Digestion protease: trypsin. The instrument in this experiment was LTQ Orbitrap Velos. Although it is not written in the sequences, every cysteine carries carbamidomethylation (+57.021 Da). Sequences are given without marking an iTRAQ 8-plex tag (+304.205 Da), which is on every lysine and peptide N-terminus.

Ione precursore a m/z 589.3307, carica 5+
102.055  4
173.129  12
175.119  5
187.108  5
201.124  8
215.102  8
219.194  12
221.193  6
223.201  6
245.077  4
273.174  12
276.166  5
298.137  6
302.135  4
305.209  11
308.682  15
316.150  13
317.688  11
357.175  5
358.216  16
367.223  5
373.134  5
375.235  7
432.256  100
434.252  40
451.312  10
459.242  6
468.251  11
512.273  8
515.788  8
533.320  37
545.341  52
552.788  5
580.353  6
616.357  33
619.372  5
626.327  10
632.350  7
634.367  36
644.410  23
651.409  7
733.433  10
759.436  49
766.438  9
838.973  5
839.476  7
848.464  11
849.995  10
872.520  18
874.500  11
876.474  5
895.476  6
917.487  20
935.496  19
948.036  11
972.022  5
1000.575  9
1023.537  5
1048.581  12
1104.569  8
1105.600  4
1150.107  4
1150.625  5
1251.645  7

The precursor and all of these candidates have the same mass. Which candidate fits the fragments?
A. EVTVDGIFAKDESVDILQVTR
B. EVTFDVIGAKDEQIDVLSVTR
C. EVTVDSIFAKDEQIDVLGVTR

C: EVTVDSIFAKDEQIDVLGVTR. Number of matched b and y ions: 10 for A, 7 for B and 25 for C.

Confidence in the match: 0.99
Peak annotations: 102.055 -> Imm-E, 173.129 -> internal VT-28, 175.119 -> y1, 187.108 -> internal VD-28, 201.124 -> internal VT, 215.102 -> internal VD, 245.077 -> internal DE, 273.174 -> y5^2+, 276.166 -> y2, 298.137 -> internal TVD-18, 302.135 -> internal VDS, 316.150 -> internal TVD, 357.175 -> internal QID, 373.134 -> internal DEQ, 375.235 -> y3, 432.256 -> y4, 434.252 -> b1, 533.320 -> b2, 545.341 -> y5, 616.357 -> b3-18, 619.372 -> internal AKD, 632.350 -> y14^3+, 634.367 -> b3, 644.410 -> y6, 651.409 -> internal FAK, 733.433 -> b4, 759.436 -> y7, 766.438 -> internal FAKD, 838.973 -> y12^2+, 839.476 -> y12^2+ isotope, 848.464 -> b5, 849.995 -> b10^2+, 872.520 -> y8, 874.500 -> y13^2+, 917.487 -> b6-18, 935.496 -> b6, 948.036 -> y14^2+, 972.022 -> b12^2+, 1000.575 -> y9, 1048.581 -> b7, 1105.600 -> y17^2+, 1150.107 -> b15^2+